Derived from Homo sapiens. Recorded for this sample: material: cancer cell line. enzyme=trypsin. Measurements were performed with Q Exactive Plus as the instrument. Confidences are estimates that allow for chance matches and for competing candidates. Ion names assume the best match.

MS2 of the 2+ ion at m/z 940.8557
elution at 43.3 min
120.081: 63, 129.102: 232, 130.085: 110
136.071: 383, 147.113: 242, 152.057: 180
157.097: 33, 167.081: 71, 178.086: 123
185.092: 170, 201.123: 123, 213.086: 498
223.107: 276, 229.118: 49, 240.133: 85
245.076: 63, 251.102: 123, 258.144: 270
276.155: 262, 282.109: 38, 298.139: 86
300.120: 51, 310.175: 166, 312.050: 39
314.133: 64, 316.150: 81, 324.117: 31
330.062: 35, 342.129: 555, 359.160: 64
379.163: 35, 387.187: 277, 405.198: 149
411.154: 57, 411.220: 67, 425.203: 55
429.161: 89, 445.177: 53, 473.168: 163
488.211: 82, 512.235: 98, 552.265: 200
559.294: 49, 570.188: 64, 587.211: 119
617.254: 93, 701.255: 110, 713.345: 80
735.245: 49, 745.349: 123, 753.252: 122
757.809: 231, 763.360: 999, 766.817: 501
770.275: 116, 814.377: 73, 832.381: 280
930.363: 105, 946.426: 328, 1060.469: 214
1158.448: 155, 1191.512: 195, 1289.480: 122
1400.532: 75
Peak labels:
ion	m/z
y1+ +K	147.113
y2+ +E	276.155
y3+ +E	405.198
y4+ +F	552.265
y6+ +PN	763.360
y7+ +S[Phospho]	930.363
y9+ +NN	1158.448
y10+ +M	1289.480
b2+ +YS	251.102
y1-H2O+	129.102
y1-NH3+	130.085
y2-H2O+	258.144
y3-H2O+	387.187
y6-H2O+	745.349
y7-H3PO4+	832.381
y8-H3PO4+	946.426
y9-H3PO4+	1060.469
y10-H3PO4+	1191.512
y11-NH3++	701.255
y13-H3PO4++	766.817
a2+	223.107
SP-CO internal	157.097
SP-H2O internal	167.081
SP internal	185.092
PD internal	213.086
DE internal	245.076
SPD-H2O internal	282.109
SPD internal	300.120
PDE-H2O internal	324.117
PDE internal	342.129
SPDE internal	429.161
PDEM internal	473.168
PNFE internal	488.211
PDEMN internal	587.211
PNFEE internal	617.254
F immonium	120.081
Call: YSPDEMNNS[Phospho]PNFEEK 99%
Cleavages seen: 9 of 14
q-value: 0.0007
Source protein: Genetic suppressor element 1 (GSE1, Q14687)
Residues: 849-863
Protein's organism: Homo sapiens
Precursor neutral mass: 1879.697 Da
Stretches of unproven order: Y1-S2, P3-E5, P10-N11